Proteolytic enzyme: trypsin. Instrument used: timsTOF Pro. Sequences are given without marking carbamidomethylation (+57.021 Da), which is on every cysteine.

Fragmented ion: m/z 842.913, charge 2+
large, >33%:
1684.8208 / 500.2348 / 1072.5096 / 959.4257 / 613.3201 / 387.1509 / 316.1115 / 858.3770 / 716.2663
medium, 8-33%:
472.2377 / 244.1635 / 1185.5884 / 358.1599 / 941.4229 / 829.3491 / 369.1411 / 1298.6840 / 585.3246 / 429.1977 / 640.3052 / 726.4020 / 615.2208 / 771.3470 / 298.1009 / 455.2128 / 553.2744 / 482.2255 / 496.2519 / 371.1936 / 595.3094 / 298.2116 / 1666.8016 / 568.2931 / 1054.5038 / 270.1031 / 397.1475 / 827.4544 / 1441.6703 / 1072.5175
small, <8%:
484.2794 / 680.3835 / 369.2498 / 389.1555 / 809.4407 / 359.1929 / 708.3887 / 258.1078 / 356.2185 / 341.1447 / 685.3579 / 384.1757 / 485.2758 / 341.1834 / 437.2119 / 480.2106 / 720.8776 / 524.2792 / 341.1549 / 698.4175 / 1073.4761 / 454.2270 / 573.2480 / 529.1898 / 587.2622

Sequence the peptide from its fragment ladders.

A neutral mass of 1683.811 Da follows from the precursor at m/z 842.913 with charge 2+.

From a start of water plus a proton (19.018), the y ions read from the C-terminal end:
y2 244.1635: +225.1457 = a gap consistent with K + P
y3 359.1929: +115.0294 = D
y4 496.2519: +137.0590 = H
y5 553.2744: +57.0225 = G
y6 640.3052: +87.0308 = S
y7 771.3470: +131.0418 = M
y8 858.3770: +87.0300 = S
y9 959.4257: +101.0487 = T
y10 1072.5096: +113.0839 = L/I
y11 1185.5884: +113.0788 = L/I
y12 1298.6840: +113.0956 = L/I
Subtracting the last y ion from MH+: 386.13 = a gap of unknown composition

b series | from N-terminus | start H+ (1.007):
b? 316.1115: +315.1042 = a gap consistent with E + W
b? 387.1509: +71.0394 = A
b? 500.2348: +113.0839 = L/I
b? 613.3201: +113.0853 = L/I
b? 726.4020: +113.0819 = L/I
b? 827.4544: +101.0524 = T
b? 1441.6703: +614.2159 = a gap of unknown composition
Last b -> MH+ - H2O (whole peptide): 225.14 = a gap consistent with K + P

So far the sequence reads [315.1042]ALLLTSMSGHD[225.1457], with masses in place of the unread parts. Leu and Ile weigh the same, so both are written L.

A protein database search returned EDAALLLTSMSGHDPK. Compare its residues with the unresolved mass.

EDA weighs 315.107, for the gap of 315.1042.
PK weighs 225.148, for the gap of 225.1457.
Calculated mass 1683.814 Da; observed 1683.811 Da.

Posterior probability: 99%
Peaks accounted for: y2 244.1635, internal DAA 258.1078, b3-H2O 298.1009, internal ALL 298.2116, b3 316.1115, y3-H2O 341.1834, y3 359.1929, b4-H2O 369.1411, internal AALL 369.2498, internal DAAL 371.1936, b4 387.1509, internal SGHD 397.1475, a5 472.2377, y9 2+ 480.2106, b5-H2O 482.2255, y4 496.2519, b5 500.2348, y5 553.2744, a6 585.3246, b6-H2O 595.3094, b6 613.3201, y6 640.3052, y13 2+ 685.3579, b7-H2O 708.3887, y14 2+ 720.8776, b7 726.4020, y7 771.3470, b8-H2O 809.4407, b8 827.4544, y8 858.3770, y9-H2O 941.4229, y9 959.4257, y10-H2O 1054.5038, y10 1072.5096, y11 1185.5884, y12 1298.6840, b14 1441.6703, p 1684.8208